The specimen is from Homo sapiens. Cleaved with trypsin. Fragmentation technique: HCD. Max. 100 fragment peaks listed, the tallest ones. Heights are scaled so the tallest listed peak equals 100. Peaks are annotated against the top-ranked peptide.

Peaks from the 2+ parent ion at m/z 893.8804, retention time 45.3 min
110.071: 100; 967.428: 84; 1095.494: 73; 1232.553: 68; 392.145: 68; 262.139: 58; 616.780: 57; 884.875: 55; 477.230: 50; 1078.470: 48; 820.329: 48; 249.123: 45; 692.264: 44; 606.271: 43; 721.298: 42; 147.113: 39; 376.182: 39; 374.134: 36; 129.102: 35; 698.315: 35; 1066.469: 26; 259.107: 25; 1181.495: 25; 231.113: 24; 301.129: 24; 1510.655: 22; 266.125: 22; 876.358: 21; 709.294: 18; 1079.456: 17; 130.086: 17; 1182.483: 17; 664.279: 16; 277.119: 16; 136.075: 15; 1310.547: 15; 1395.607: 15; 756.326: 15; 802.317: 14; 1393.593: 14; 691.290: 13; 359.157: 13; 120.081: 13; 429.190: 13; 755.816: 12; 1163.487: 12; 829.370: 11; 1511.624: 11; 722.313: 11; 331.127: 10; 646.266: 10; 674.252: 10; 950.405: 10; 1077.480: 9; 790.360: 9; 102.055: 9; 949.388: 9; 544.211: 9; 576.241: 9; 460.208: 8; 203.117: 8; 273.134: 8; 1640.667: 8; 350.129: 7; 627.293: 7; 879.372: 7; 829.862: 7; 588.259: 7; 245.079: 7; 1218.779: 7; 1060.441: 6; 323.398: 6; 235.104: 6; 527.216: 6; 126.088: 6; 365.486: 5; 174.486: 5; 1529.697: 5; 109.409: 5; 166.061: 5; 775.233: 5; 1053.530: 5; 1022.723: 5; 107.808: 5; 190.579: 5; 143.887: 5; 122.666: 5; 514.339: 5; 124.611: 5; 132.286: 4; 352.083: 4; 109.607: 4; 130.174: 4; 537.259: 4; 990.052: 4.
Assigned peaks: 110.071 H immonium, 967.428 y8, 1095.494 y9, 1232.553 y10, 392.145 b3, 262.139 y2, 616.780 y10^2, 884.875 precursor-H2O^2, 477.230 y4, 1078.470 y9-NH3, 820.329 b6, 249.123 a2, 692.264 b5, 606.271 y5, 721.298 y6, 147.113 y1, 376.182 y3, 374.134 b3-H2O, 129.102 y1-H2O, 698.315 y11^2, 1066.469 b8, 259.107 b2-H2O, 1181.495 b9, 301.129 internal YH, 1510.655 y12, 266.125 internal HQ, 130.086 y1-NH3, 277.119 b2, 136.075 Y immonium, 1310.547 b10, 1395.607 y11, 802.317 b6-H2O, 1393.593 b11-H2O, 359.157 y3-NH3, 120.081 F immonium, 429.190 internal YHQ, 755.816 y12^2, 1163.487 b9-H2O, 829.370 y13^2, 331.127 internal TND, 674.252 b5-H2O, 950.405 y8-NH3, 1077.480 y9-H2O, 102.055 a1, 949.388 b7-H2O, 544.211 internal DYHQ, 460.208 y4-NH3, 273.134 internal YH-CO, 1640.667 b13, 588.259 y5-H2O, 245.079 internal DE
Best match: (+42.01)-SFDYHQFVDETNDK (99%)
Mods: acetylation on the N-terminus
Molecular formula: C79H107N19O29
Calculated monoisotopic mass: 1785.7482 Da
Bond coverage: 12 of 13
From protein: Apolipoprotein B-100 (APOB, P04114)
Location: 2429-2442
Neutral mass: 1785.746 Da